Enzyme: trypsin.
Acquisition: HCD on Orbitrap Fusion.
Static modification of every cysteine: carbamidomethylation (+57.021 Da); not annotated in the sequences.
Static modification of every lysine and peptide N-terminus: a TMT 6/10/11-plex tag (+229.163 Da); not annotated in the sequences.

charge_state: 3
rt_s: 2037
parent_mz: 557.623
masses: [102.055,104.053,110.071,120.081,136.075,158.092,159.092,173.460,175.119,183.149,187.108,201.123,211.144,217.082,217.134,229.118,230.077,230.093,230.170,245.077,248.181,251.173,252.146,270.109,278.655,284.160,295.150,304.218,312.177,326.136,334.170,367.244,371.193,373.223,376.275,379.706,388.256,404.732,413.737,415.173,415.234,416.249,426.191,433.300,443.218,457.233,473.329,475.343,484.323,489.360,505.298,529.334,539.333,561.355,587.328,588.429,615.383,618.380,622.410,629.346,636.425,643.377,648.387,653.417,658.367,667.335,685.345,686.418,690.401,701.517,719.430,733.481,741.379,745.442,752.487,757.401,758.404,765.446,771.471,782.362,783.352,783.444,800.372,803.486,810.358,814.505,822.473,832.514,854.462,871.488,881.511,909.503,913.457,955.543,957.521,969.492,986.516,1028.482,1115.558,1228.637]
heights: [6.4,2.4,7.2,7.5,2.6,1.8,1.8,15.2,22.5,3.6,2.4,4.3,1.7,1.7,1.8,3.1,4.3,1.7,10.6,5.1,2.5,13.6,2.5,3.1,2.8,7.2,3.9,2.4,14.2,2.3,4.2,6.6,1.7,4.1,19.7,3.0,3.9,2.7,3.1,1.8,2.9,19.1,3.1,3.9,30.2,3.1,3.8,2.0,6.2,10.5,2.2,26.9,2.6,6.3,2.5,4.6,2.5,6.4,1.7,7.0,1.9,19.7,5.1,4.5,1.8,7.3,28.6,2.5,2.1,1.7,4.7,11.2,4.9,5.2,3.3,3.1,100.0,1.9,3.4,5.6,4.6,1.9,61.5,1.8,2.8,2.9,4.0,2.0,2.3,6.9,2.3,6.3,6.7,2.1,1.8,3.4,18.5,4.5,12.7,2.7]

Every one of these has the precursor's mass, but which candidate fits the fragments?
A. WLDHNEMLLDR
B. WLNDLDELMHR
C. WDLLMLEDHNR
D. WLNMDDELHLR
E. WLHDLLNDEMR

It is B, WLNDLDELMHR. Matched b and y ions per candidate: 3 for A, 17 for B, 2 for C, 5 for D and 3 for E.

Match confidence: 99%
Ion assignments:
  102.055 imm(E)
  104.053 imm(M)
  110.071 imm(H)
  158.092 y1-NH3
  159.092 imm(W)
  175.119 y1
  201.123 int. DL-CO
  217.082 int. DE-CO
  229.118 int. DL
  230.077 int. ND
  230.170 tag ion
  245.077 int. DE
  278.655 y4++
  295.150 y2-NH3
  312.177 y2
  334.170 y5-H2O++
  388.256 a1
  416.249 b1
  426.191 y3-NH3
  443.218 y3
  457.233 y7++
  529.334 b2
  615.383 a3
  643.377 b3
  667.335 y5-H2O
  685.345 y5
  741.379 b4-NH3
  758.404 b4
  782.362 y6-H2O
  783.352 y6-NH3
  800.372 y6
  854.462 b5-NH3
  871.488 b5
  913.457 y7
  969.492 b6-NH3
  986.516 b6
  1028.482 y8
  1115.558 b7
  1228.637 b8